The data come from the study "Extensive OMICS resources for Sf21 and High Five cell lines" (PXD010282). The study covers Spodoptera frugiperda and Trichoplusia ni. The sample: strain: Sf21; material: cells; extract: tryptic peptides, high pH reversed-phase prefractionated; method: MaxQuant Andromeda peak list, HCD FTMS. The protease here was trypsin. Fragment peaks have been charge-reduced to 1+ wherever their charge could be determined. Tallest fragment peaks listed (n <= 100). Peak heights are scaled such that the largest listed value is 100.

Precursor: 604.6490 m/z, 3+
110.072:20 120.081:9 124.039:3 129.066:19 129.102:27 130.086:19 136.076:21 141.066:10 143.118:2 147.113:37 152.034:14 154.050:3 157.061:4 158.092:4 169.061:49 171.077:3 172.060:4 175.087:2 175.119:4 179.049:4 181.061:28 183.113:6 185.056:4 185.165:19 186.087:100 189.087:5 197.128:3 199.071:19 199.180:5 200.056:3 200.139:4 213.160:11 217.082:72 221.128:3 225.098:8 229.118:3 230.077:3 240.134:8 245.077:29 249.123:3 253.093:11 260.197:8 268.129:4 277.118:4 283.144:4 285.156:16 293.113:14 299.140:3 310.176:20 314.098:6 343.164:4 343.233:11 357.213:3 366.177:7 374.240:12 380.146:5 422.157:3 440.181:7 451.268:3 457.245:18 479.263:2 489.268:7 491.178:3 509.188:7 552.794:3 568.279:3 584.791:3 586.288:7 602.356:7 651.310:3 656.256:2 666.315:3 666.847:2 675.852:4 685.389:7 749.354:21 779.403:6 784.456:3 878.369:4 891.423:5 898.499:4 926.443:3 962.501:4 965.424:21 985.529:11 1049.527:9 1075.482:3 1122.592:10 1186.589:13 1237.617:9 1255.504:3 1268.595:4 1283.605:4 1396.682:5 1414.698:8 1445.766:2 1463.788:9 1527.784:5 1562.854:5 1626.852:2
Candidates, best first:
1) GQVILDHSNVM(+15.99)LDNIK (99%)
Modifications: oxidation on M11
Formula: C77H130N22O26S
Monoisotopic mass: 1810.9247 Da
Precursor error: +0.2 ppm
Share of listed intensity explained: 45%
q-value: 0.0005
Measured neutral mass: 1810.925 Da
Marked peaks:
- 186.087: b2
- 169.061: b2-NH3
- 147.113: y1
- 129.102: y1-H2O
- 110.072: Imm-H
- 130.086: y1-NH3
- 285.156: b3
- 1186.589: y10
- 374.240: y3
- 985.529: y9-CH4SO
- 1122.592: y10-CH4SO
- 1463.788: y13-CH4SO
- 1049.527: y9
- 1237.617: y11-CH4SO
- 260.197: y2
- 1414.698: y12
- 685.389: y6-CH4SO
- 366.177: int LDH
- 489.268: y4
- 602.356: y5
- 1527.784: y13
- 1562.854: y14-CH4SO
- 1396.682: y12-H2O
- 898.499: y8-CH4SO
- 158.092: a2
- 962.501: y8
- 268.129: b3-NH3
- 343.164: int LDN
- 1283.605: y11-H2O
- 651.310: y11++
- 584.791: y10-H2O++
- 784.456: y7-CH4SO
- 357.213: y3-NH3
- 479.263: int ILDH
- 1626.852: y14